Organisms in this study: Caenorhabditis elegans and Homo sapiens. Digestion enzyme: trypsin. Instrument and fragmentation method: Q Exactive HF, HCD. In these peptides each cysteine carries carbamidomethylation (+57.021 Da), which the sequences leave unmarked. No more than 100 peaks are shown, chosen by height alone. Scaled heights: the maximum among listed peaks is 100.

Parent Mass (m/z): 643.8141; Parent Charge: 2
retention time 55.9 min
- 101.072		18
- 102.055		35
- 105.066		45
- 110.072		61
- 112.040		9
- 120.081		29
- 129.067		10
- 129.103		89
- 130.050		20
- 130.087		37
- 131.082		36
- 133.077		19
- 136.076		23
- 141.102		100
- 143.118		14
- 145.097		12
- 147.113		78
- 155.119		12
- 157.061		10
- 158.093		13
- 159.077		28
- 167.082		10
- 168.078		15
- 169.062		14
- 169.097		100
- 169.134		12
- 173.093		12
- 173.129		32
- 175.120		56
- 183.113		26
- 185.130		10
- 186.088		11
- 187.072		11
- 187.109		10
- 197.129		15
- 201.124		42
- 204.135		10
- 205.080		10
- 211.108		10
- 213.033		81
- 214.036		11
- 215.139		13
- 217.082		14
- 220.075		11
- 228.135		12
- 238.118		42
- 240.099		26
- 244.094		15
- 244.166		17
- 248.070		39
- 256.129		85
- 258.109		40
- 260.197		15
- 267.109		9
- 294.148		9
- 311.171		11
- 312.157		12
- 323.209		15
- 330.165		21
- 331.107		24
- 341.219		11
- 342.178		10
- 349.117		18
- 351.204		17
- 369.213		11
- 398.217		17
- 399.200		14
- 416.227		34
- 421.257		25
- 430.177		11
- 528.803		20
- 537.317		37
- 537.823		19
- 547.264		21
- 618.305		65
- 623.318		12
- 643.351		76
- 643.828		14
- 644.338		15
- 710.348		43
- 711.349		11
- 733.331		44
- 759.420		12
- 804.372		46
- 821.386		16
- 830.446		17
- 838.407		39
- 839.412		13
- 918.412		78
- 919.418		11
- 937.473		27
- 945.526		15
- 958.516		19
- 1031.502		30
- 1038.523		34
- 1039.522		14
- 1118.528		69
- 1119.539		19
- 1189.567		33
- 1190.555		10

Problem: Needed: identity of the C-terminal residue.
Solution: Arginine (R).

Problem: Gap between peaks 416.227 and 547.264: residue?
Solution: The gap amounts to 131.037; the matching residue is methionine (M) at residue mass 131.040.

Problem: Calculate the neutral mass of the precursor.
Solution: Mass (neutral) 1285.614 Da, computed as (m/z − 1.00728) × 2.

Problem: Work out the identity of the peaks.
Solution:
a2 141.102
b2 169.097
b3 256.129
y9 918.412
y11 1118.528
y6 618.305
y1 175.120
y8 804.372
y7 733.331
b3-H2O 238.118
int ADA 258.109
y4 416.227
y12 1189.567
y10 1031.502
y5 547.264
y11 isotope 1119.539
b4-H2O 351.204
y4-H2O 398.217
y4-NH3 399.200
y1-NH3 158.093
a3 228.135
b4 369.213
y9 isotope 919.418
a4 341.219
y3-NH3 342.178

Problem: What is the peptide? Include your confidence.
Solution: PASLNADAMGPSR
Posterior probability: 99%
Close rivals: none close

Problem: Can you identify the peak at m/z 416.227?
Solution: m/z: 416.227 | Ion: y4 | Description: the last 4 residues (GPSR), charge 1+

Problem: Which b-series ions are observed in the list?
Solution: b2, b3 and b4.